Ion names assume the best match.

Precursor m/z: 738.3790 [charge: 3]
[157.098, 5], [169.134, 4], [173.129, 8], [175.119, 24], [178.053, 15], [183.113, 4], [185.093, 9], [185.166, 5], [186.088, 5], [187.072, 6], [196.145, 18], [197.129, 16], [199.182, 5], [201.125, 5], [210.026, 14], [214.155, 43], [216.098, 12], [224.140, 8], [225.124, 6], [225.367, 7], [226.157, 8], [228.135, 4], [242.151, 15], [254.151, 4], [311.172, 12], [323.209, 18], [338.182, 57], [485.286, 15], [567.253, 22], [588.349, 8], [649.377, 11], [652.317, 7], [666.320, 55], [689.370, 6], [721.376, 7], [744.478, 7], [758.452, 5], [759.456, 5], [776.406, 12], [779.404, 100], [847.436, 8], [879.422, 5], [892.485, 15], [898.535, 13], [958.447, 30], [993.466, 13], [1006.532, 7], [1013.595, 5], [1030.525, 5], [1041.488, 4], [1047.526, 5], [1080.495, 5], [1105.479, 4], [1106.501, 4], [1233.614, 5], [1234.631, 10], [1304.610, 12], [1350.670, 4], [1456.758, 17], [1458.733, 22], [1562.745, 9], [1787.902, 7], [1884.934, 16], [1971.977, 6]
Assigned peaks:
- 157.098: int SP-28
- 173.129: int IS-28
- 175.119: y1
- 183.113: int IS-18
- 185.093: int SP
- 201.125: int IS
- 214.155: a2
- 224.140: b2-18
- 225.124: b2-17
- 226.157: int PK
- 228.135: int NI
- 242.151: b2
- 311.172: b3-18
- 323.209: int PPK
- 338.182: y2
- 567.253: y4
- 652.317: b12-18^2
- 666.320: y5
- 779.404: y6
- 892.485: y7
- 1006.532: y8
- 1304.610: b12-17
- 1350.670: y11
- 1562.745: y13
- 1787.902: y15
- 1884.934: y16
- 1971.977: y17
Top candidate: QISPPKPDTENNIIVNDYR, probability 0.99
Modified residues: none | Mass error: +1.2 ppm | Intensity explained: 59% | From protein: T-complex protein 1 subunit delta (CCT4, P39078) | Residues: 240-258 | Protein's organism: Saccharomyces cerevisiae

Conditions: The study's record names Chlamydomonas reinhardtii and Saccharomyces cerevisiae. The sample: material: cell lysate; medium: full medium with 2% glucose; extract: GFP-Trap co-immunoprecipitation, on-bead tryptic digest. Protease for the digest: trypsin. Spectra were acquired on Q Exactive HF. The peak lists were processed by MaxQuant, which moves fragments of known charge to their 1+ m/z.